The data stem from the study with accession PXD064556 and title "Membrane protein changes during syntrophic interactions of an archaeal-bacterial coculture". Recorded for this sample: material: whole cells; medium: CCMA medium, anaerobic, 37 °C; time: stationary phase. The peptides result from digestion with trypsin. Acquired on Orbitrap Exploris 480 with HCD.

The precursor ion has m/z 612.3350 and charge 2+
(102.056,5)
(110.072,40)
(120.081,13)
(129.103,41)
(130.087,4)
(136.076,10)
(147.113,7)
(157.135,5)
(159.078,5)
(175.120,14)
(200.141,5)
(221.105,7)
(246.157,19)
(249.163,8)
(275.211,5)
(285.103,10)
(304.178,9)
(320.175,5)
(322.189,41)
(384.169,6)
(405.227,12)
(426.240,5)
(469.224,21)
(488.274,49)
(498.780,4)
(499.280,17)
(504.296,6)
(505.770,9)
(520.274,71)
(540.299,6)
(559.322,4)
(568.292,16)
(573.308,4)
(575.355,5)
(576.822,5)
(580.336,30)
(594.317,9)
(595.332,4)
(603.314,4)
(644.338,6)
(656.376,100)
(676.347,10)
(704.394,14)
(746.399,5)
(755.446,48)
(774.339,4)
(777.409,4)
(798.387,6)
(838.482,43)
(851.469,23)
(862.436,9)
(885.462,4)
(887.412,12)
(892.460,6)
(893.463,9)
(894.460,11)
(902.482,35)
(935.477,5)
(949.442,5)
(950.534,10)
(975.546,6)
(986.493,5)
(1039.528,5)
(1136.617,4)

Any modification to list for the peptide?
Yes. Modification entry: oxidation on M4.

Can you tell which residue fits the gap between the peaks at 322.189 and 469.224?
Observed difference: 147.035. Matching residue: methionine (M) with oxidation. Residue mass: 147.035.

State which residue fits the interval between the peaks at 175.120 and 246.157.
The separation is 71.037, consistent with alanine (A) at residue mass 71.037.

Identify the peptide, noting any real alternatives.
  ALHM[+15.9949]VPLAEAR, probability 99%

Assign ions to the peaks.
175.120: y1+; 246.157: y2+; 559.322: y5+; 656.376: y6+; 755.446: y7+; 902.482: y8+; 520.274: y9++; 576.822: y10++; 322.189: b3+; 469.224: b4+; 568.292: b5+; 320.175: y6-NH3++; 838.482: y8-CH4SO+; 885.462: y8-NH3+; 975.546: y9-CH4SO+; 488.274: y9-CH4SO++; 304.178: b3-H2O+; 405.227: b4-CH4SO+; 504.296: b5-CH4SO+; 157.135: a2+; 540.299: a5+; 580.336: p-CH4SO++; 285.103: internal HM[+15.9949]; 384.169: internal HM[+15.9949]V; 102.056: imm. E; 110.072: imm. H

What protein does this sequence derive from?
Iron-sulfur protein CooF (cooF, Q729Q6, Nitratidesulfovibrio vulgaris), residues 159 to 169.

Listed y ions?
y1, y2, y5, y6, y7, y8, y9 and y10.